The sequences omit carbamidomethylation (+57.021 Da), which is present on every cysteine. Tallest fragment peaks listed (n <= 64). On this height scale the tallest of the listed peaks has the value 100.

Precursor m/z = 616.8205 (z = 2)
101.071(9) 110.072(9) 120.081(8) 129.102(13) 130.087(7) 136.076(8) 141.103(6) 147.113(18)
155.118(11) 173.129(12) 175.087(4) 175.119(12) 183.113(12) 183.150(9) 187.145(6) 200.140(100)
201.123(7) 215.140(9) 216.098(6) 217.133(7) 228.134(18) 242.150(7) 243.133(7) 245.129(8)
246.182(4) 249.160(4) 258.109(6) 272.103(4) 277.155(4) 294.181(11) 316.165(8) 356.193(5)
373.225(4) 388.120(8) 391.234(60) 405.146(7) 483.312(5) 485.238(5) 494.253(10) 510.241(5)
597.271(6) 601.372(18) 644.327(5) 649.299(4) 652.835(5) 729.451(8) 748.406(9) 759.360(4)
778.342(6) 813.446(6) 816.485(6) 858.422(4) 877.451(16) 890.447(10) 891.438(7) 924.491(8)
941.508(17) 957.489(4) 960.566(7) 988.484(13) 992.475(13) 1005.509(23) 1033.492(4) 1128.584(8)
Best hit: NIQEM[Oxidation]PIPFK
Confidence: high
Alternative assignments: nothing close
Modifications: oxidation on M5
Elemental formula: C56H89N13O16S
Theoretical neutral mass: 1231.6271 Da
Mass error: -0.5 ppm
Explained intensity: 61%
Backbone bonds with an ion: 7 of 9
Protein: ATP-binding cassette sub-family G member 5 (ABCG5, Q9H222)
Protein positions: 551-560
Measured neutral mass: 1231.626 Da
Order taken from the database: N1-I2, P6-I7
Identified fragments: 101.071 [Imm-Q], 120.081 [Imm-F], 129.102 [y1-H2O], 130.087 [y1-NH3], 147.113 [y1], 200.140 [a2], 217.133 [int. PF-CO], 228.134 [b2], 242.150 [int. IQ], 245.129 [int. PF], 258.109 [int. QE], 277.155 [y2-NH3], 294.181 [y2], 356.193 [b3], 373.225 [y3-H2O], 391.234 [y3], 405.146 [int. QEM[Oxidation]], 485.238 [b4], 494.253 [y8-H2O^2+], 601.372 [y5], 748.406 [y6], 813.446 [y7-CH4SO], 877.451 [y7], 941.508 [y8-CH4SO], 988.484 [y8-NH3], 1005.509 [y8]

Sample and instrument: The biological material was derived from Homo sapiens. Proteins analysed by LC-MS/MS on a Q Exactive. Recorded for this sample: method: Q Exactive, LC-MS/MS. The proteins had been digested by trypsin. Method used for fragmentation: HCD.